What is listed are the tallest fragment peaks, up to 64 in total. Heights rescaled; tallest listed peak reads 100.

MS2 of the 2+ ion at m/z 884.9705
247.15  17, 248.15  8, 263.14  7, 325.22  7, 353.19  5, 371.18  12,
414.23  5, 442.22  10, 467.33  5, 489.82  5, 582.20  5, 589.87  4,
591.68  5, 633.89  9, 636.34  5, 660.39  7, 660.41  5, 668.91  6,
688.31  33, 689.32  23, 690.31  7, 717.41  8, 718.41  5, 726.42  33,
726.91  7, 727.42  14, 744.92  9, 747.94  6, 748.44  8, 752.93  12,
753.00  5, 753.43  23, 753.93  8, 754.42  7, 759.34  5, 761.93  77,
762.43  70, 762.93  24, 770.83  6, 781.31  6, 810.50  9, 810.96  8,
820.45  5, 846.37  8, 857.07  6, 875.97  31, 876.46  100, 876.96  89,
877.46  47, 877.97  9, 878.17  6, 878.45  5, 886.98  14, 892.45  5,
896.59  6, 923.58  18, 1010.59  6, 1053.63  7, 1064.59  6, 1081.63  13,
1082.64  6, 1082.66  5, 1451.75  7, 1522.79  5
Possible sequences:
1) QGGAKRVIISAPSADAPM [99%]
Elemental formula: C75H129N23O24S
Calculated monoisotopic mass: 1767.9302 Da
Precursor mass error: -2.1 ppm
Intensity explained: 35%
Backbone bonds with an ion: 9 of 17
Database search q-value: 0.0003
From protein: Glyceraldehyde-3-phosphate dehydrogenase (GAPDH, P04406)
Neutral mass: 1767.926 Da
Peptide ends: one end was not made by the enzyme
Interpreted peaks: y2 at 247.15, a5 at 414.23, b5 at 442.22, b12++ at 589.87, b14++ at 668.91, y7 at 688.31, b15-H2O++ at 717.41, b15++ at 726.42, b16-H2O++ at 752.93, y8 at 759.34, b16++ at 761.93, b8 at 810.50, y9 at 846.37, precursor-H2O++ at 875.97, b9 at 923.58, b10 at 1010.59, a11 at 1053.63, b11-NH3 at 1064.59, b11 at 1081.63, b11 13C at 1082.64, b15 at 1451.75, b16 at 1522.79

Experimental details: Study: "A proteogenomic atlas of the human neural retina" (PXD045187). The sample derives from Homo sapiens. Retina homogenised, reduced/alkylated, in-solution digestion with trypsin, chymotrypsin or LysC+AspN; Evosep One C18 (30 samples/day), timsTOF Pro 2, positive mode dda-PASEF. Sample details: material: neural retina; clinical group: healthy (no visual impairment). Digestion: chymotrypsin. The mass spectrometer was timsTOF Pro 2. Fragment masses are of low resolution, good to about 0.5 m/z.